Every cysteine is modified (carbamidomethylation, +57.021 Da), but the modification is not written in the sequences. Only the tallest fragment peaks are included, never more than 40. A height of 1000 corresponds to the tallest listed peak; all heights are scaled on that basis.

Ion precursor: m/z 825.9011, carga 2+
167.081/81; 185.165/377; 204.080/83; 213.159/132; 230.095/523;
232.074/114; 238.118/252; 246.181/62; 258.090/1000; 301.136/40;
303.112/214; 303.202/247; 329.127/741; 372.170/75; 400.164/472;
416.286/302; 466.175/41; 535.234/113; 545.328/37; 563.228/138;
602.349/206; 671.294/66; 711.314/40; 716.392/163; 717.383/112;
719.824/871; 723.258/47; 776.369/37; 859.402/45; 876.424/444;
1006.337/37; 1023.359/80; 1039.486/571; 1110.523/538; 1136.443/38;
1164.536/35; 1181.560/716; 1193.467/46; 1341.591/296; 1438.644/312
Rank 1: VLPCAAYCNGELGVK
ID confidence: 99%
Also possible: none
PTMs: only the fixed ones; Molecular formula: C71H115N19O22S2; Theoretical neutral mass: 1649.7905 Da; Share of listed intensity explained: 91%; Organism: Ruegeria pomeroyi; Neutral mass: 1649.788 Da; Residues the ladder does not order: V14-K15
Fragment annotation: 185.165 -> a2 | 204.080 -> internal-CA-CO | 213.159 -> b2 | 230.095 -> internal-PC-CO | 232.074 -> internal-CA | 246.181 -> y2 | 258.090 -> internal-PC | 303.112 -> internal-CAA | 303.202 -> y3 | 329.127 -> internal-PCA | 400.164 -> internal-PCAA | 416.286 -> y4 | 466.175 -> internal-CAAY | 545.328 -> y5 | 563.228 -> internal-PCAAY | 602.349 -> y6 | 671.294 -> y12^2+ | 711.314 -> y13-NH3^2+ | 716.392 -> y7 | 719.824 -> y13^2+ | 723.258 -> internal-PCAAYC | 776.369 -> y14^2+ | 859.402 -> y8-NH3 | 876.424 -> y8 | 1039.486 -> y9 | 1110.523 -> y10 | 1164.536 -> y11-NH3 | 1181.560 -> y11 | 1341.591 -> y12 | 1438.644 -> y13

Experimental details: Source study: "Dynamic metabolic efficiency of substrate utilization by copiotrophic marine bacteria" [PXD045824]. The study covers Alteromonas macleodii and Ruegeria pomeroyi DSS-3. The sample: strain: DSS-3; material: cells; medium: acetate. The enzyme used for digestion was trypsin. MS/MS acquired on Orbitrap Fusion.